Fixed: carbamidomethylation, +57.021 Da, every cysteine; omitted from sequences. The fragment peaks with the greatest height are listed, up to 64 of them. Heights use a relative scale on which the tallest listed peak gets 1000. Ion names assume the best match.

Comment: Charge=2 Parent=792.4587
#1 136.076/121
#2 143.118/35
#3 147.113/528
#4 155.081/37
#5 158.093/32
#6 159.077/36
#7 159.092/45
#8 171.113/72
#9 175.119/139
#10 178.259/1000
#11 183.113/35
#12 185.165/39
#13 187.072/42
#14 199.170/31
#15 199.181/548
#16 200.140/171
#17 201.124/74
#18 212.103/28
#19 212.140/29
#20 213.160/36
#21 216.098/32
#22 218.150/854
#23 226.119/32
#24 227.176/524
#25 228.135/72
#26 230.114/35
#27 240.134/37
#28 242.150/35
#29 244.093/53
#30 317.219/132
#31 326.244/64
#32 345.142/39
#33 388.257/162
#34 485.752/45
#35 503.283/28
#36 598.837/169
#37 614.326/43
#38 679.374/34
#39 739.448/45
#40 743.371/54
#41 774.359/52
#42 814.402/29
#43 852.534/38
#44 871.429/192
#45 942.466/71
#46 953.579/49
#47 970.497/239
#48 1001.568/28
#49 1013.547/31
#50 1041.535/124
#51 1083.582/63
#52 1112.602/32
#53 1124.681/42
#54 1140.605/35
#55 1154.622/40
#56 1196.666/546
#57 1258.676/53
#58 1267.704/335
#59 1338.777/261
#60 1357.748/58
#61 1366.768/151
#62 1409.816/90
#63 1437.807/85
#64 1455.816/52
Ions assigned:
  147.113 y1 +K
  218.150 y2 +A
  317.219 y3 +V
  388.257 y4 +A
  503.283 y5 +D
  1001.568 y9
  1258.676 y11 +QE
  1357.748 y12 +V
  679.374 y12^2+
  227.176 b2 +IL
  326.244 b3 +V
  739.448 b6 +QER
  852.534 b7 +L
  953.579 b8 +T
  1196.666 b10 +QD
  598.837 b10^2+
  1267.704 b11 +A
  1366.768 b12 +V
  1437.807 b13 +A
  200.140 y2-H2O
  201.124 y2-NH3
  1112.602 y10-H2O
  199.181 a2
  1338.777 a12
  1409.816 a13
  143.118 int(AV-CO)
  159.077 int(DA-CO)
  171.113 int(AV)
  185.165 int(LV-CO)
  187.072 int(DA)
  212.103 int(TQ-H2O)
  213.160 int(LV)
  216.098 int(QD-CO)
  228.135 int(VQ)
  230.114 int(TQ)
  242.150 int(AVA)
  244.093 int(QD)
  345.142 int(TQD)
Likeliest peptide: ILVQERLTQDAVAK 99%
Modified residues: none; Monoisotopic mass: 1582.9043 Da; Bond coverage: 11 of 13; Protein match: RNA transcription, translation and transport factor protein (RTRAF, Q9Y224); Protein's organism: Homo sapiens; Observed mass: 1582.903 Da; Order not shown by the fragments: Q4-E5

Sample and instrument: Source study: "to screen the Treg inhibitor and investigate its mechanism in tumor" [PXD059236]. Species: Homo sapiens. Recorded for this sample: strain: HEK293T expressing RUNX1-Clu-Myc; genotype: overexpression of RUNX1-Clu-Myc; treatment: MG132 then Lanatoside C; dose: MG132 5 µM; time: MG132 1 h, then Lanatoside C 6 h. Cleaved with trypsin. Instrument: Orbitrap Fusion Lumos; fragmentation: HCD.